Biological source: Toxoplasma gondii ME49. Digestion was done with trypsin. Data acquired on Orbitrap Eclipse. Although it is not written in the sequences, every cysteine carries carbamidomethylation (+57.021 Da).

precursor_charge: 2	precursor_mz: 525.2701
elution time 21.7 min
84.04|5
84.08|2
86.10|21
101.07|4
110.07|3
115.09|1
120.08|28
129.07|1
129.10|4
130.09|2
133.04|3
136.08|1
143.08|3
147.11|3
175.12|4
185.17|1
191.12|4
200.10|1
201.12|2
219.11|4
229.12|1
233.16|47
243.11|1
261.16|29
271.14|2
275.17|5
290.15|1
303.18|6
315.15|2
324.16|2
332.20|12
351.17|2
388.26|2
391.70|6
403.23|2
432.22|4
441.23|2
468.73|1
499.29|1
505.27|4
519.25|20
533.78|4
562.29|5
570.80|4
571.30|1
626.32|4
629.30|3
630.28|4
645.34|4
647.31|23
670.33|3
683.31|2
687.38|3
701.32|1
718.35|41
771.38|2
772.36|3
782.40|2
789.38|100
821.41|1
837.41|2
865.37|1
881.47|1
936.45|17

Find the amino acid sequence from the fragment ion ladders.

With a charge of 2+, the precursor at m/z 525.2701 amounts to 1048.526 Da as a neutral molecule.

We read the y series from the C-terminus, starting from water plus a proton (19.018):
y1 175.12: +156.10 = R
y? 303.18: +128.06 = a gap, perhaps Q, or A + G
y? 432.22: +129.04 = E
y? 519.25: +87.03 = S
y? 647.31: +128.06 = Q
y? 718.35: +71.04 = A
y? 789.38: +71.03 = A
y? 936.45: +147.07 = F
MH+ - last y ion: 113.08 = L/I

The b ladder begins at 1.007 (a proton) and is read from the N-terminus:
b2 261.16: +260.15 = a gap, perhaps F + L/I
b3 332.20: +71.04 = A
b4 403.23: +71.03 = A

That gives LFAAQSE[gap 128.06]R; these steps do not settle the rest. L stands for leucine or isoleucine, which have the same mass.

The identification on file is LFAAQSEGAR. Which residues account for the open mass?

128.06: GA, 128.059 by calculation
Calculated mass 1048.530 Da; observed 1048.526 Da.

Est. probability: 90%
Annotated peaks: 175.12 -> y1; 303.18 -> y3; 432.22 -> y4; 519.25 -> y5; 647.31 -> y6; 324.16 -> y6++; 718.35 -> y7; 789.38 -> y8; 936.45 -> y9; 468.73 -> y9++; 261.16 -> b2; 332.20 -> b3; 403.23 -> b4; 629.30 -> y6-H2O; 630.28 -> y6-NH3; 315.15 -> y6-H2O++; 701.32 -> y7-NH3; 351.17 -> y7-NH3++; 771.38 -> y8-H2O; 772.36 -> y8-NH3; 233.16 -> a2; 115.09 -> int AA-CO; 129.07 -> int GA; 143.08 -> int AA; 191.12 -> int FA-CO; 200.10 -> int AQ; 219.11 -> int FA; 271.14 -> int AAQ; 290.15 -> int FAA; 84.04 -> imm E-H2O; 86.10 -> imm L/I; 101.07 -> imm Q; 120.08 -> imm F
Probably mixed in: M[Oxidation]REIVHVQGGQCGNQIGAK, charge 4, m/z 525.26; its peaks: 147.11 -> y1; 275.17 -> y3; 388.26 -> y4; 645.34 -> b5; 687.38 -> y7; 782.40 -> b6; 881.47 -> b7